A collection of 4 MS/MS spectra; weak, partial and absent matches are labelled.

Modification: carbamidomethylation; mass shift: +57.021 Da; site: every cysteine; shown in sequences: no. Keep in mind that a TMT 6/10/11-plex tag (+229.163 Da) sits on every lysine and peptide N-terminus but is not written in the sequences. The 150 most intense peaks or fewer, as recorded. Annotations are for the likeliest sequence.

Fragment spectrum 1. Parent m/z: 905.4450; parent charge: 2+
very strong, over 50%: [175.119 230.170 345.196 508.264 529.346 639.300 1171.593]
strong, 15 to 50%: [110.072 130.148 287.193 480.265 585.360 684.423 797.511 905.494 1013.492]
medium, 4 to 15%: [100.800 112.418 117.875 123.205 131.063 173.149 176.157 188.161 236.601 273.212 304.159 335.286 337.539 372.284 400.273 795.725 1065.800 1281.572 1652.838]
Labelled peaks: 175.119 is y1 +R, 529.346 is y4 +LQL, 1171.593 is y10, 345.196 is b1 +D, 508.264 is b2 +Y, 639.300 is b3 +M, 480.265 is a2, 230.170 is intact tag, 130.148 is tag reporter
Ranked matches:
- DYMPMNANDLQLR [leaning]

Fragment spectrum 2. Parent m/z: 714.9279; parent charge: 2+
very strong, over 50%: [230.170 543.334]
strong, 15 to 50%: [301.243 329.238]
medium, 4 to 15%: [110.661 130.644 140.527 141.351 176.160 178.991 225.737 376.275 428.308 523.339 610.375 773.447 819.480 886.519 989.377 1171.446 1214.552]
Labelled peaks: 523.339 is y2 +KF, 610.375 is y3 +S, 773.447 is y4 +Y, 886.519 is y5 +I, 329.238 is b1 +V, 428.308 is b2 +V, 543.334 is b3 +D, 819.480 is b5 +IY, 301.243 is a1, 230.170 is intact tag
Ranked matches:
- VVDIYSKF [confident]
Mass error: -1.2 ppm; Bond coverage: 6 of 7; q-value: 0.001

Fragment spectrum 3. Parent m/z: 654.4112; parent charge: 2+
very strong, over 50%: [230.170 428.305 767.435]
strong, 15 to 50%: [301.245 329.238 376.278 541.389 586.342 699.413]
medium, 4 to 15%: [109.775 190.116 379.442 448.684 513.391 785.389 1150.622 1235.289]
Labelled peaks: 376.278 is y1 +K, 767.435 is y4 +PYM, 329.238 is b1 +V, 428.305 is b2 +V, 541.389 is b3 +L, 301.245 is a1, 513.391 is a3, 230.170 is intact tag
Ranked matches:
- VVLPYMK [fairly confident]
Mass error: -0.8 ppm; Bond coverage: 4 of 6; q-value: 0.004

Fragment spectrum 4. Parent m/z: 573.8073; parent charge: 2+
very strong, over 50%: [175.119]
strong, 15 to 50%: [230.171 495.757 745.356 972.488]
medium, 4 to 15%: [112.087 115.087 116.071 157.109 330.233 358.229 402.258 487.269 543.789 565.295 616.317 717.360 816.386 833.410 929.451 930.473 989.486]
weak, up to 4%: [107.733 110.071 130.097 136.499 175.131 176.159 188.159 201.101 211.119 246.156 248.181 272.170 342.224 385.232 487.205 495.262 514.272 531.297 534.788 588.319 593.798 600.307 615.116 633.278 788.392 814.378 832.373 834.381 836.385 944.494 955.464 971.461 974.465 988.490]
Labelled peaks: 175.119 is y1 +R, 402.258 is y3 +AR, 531.297 is y4 +E, 358.229 is b1 +Q, 487.269 is b2 +E, 616.317 is b3 +E, 745.356 is b4 +E, 816.386 is b5 +A, 972.488 is b6 +R, 157.109 is y1-H2O, 385.232 is y3-NH3, 514.272 is y4-NH3, 955.464 is b6-NH3, 330.233 is a1, 588.319 is a3, 717.360 is a4, 944.494 is a6, 565.295 is precursor-NH3++, 112.087 is Imm-R-NH3, 230.171 is intact tag
Ranked matches:
- QEEEARR [leaning]

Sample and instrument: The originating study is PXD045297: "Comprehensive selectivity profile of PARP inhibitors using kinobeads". Organism of origin: Homo sapiens. Proteolysis: trypsin.